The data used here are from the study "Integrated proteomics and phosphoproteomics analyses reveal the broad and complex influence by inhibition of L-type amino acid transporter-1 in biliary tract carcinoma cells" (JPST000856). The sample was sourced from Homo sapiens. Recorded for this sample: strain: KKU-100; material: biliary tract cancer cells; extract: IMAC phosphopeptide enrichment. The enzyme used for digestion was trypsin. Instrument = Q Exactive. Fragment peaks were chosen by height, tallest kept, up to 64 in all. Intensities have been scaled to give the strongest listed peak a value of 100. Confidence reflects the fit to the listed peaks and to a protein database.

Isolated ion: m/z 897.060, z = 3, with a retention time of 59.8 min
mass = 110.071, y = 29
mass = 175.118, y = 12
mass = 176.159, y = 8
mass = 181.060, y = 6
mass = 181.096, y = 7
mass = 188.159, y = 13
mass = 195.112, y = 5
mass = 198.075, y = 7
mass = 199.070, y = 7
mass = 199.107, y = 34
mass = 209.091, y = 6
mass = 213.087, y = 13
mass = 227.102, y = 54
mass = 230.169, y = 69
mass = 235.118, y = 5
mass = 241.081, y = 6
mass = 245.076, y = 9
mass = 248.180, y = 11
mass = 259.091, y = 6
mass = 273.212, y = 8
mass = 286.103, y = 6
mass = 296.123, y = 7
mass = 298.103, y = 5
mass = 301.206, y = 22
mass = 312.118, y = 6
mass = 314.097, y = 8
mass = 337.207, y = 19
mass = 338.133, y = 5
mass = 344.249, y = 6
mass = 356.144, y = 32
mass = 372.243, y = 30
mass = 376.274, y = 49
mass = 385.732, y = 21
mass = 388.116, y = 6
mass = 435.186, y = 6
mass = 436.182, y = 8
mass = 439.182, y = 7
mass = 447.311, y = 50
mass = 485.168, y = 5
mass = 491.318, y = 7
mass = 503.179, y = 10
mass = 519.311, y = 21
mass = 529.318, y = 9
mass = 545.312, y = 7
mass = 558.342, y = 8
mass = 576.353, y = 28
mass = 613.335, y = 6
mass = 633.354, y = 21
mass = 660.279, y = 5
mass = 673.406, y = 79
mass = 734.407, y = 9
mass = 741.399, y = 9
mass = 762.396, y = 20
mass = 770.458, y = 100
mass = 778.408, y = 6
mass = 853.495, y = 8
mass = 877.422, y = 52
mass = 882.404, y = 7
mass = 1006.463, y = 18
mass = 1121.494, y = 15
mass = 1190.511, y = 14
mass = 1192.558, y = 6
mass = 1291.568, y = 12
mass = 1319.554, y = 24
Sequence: [TMT6plex]-AAFNEDEDS[Phospho]EPEEM[Oxidation]PPEAK[TMT6plex]
Reliability: 0.99
Competing matches: n/a
Theoretical neutral mass: 2688.1556 Da | Intensity explained: 77% | Backbone bonds with an ion: 13 of 18 | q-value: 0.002 | Species: Homo sapiens | Neutral mass: 2688.158 Da
Fragment assignments: 195.112 -> int. PP, 199.107 -> int. EP-CO, 209.091 -> int. EP-H2O, 227.102 -> int. EP, 230.169 -> tag ion, 241.081 -> int. EE-H2O, 245.076 -> int. ED, 259.091 -> int. EE, 273.212 -> a1, 301.206 -> b1, 337.207 -> y4++, 338.133 -> int. EPE-H2O, 344.249 -> a2, 356.144 -> int. EPE, 372.243 -> b2, 376.274 -> y1, 385.732 -> y5++, 447.311 -> y2, 491.318 -> a3, 503.179 -> int. PEEM[Oxidation], 519.311 -> b3, 558.342 -> y3-H2O, 576.353 -> y3, 633.354 -> b4, 673.406 -> y4, 762.396 -> b5, 770.458 -> y5, 853.495 -> y6-CH4SO, 877.422 -> b6, 1006.463 -> b7, 1121.494 -> b8, 1190.511 -> b9-H3PO4, 1319.554 -> b10-H3PO4